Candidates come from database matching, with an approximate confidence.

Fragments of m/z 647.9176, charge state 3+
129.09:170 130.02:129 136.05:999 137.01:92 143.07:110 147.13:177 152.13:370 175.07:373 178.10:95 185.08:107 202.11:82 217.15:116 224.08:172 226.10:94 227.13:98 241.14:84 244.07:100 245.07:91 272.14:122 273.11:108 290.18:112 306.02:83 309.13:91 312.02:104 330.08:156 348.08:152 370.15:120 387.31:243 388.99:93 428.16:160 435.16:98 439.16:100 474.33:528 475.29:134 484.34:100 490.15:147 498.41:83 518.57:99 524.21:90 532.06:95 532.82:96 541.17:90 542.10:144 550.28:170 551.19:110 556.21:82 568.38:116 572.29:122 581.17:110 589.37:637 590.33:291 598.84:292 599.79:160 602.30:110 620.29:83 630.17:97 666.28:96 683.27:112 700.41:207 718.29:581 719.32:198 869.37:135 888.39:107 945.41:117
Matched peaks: 175.07: y1, 290.18: y2, 387.31: y3, 474.33: y4, 589.37: y5, 718.29: y6, 888.39: y8, 666.28: b6, 556.21: b11(2+), 700.41: y6-H2O, 568.38: b6-H3PO4, 683.27: b7-H3PO4, 572.29: y5-NH3 or y11-H2O(2+), 475.29: y4 13C, 590.33: y5 13C, 719.32: y6 13C
First choice: GPS(+79.97)SQEDESGGLEDSPDR
Confidence: 0.45
Could also be: GPSS(+79.97)QEDESGGLEDSPDR, 0.35; GPSSQEDES(+79.97)GGLEDSPDR, 0.15
Too few site-determining ions to place the modification firmly.
Source protein: Band 4.1-like protein 1 (Epb41l1, Q9Z2H5) | Residues: 663-680 | Taxon: Mus musculus | Measured neutral mass: 1940.731 Da

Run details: Organism of origin: Mus musculus. The mass spectrometer used for acquisition was Orbitrap Fusion Lumos. The fragment scans are low resolution (about ±0.5 m/z).